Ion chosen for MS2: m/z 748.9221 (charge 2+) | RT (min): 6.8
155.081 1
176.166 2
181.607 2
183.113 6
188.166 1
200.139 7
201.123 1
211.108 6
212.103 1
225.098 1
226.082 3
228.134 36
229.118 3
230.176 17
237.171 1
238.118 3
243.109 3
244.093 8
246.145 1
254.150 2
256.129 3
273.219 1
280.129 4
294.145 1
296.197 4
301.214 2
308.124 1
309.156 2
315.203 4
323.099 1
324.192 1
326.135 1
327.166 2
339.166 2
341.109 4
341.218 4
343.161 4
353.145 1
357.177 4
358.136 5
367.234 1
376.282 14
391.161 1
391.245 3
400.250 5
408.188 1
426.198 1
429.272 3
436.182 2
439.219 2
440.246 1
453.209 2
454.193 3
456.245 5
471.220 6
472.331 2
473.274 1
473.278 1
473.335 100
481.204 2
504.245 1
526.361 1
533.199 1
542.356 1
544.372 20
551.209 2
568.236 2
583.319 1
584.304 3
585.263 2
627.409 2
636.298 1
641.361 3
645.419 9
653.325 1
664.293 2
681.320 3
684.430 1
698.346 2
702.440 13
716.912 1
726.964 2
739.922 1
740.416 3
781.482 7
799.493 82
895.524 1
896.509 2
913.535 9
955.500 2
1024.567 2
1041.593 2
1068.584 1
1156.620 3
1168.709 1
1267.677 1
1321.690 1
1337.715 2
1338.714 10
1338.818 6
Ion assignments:
- y1, 376.282
- y2, 473.335
- y3, 544.372
- y4, 645.419
- y5, 702.440
- y6, 799.493
- y6^2, 400.250
- y7, 913.535
- y8, 1041.593
- y9, 1156.620
- b2, 228.134
- b3, 341.218
- b4, 456.245
- b5, 584.304
- b6, 698.346
- y3-18, 526.361
- y4-18, 627.409
- y5-18, 684.430
- y6-18, 781.482
- y6-18^2, 391.245
- y7-18, 895.524
- y7-17, 896.509
- y8-17, 1024.567
- b2-17, 211.108
- b3-17, 324.192
- b4-17, 439.219
- b6-17, 681.320
- a2, 200.139
- p-18^2, 739.922
- p-17^2, 740.416
- int. PG, 155.081
- int. ID-28, 201.123
- int. NP, 212.103
- int. ID, 229.118
- int. PGT-18, 238.118
- int. QN, 243.109
- int. DQ, 244.093
- int. PGT, 256.129
- int. PGTA, 327.166
- int. NID, 343.161
- int. IDQ, 357.177
- int. DQN, 358.136
- int. NIDQ, 471.220
Top candidate: LNIDQNPGTAPK(tmt) [0.99]
Modified residues: a TMT 6/10/11-plex tag on K12 | Monoisotopic mass: 1495.8197 Da | Explained intensity: 75% | Bond coverage: 10 of 11 | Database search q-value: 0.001 | Taxon: Escherichia coli | Order taken from the database: L1-N2

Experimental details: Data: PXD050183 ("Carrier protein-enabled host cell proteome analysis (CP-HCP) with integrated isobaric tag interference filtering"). The sample originates from Escherichia coli. The sample: strain: DH5-alpha; material: cell lysate digest; medium: LB broth. Proteins were subjected to digestion with trypsin. For these measurements the instrument was Orbitrap Fusion and fragmentation was done by HCD.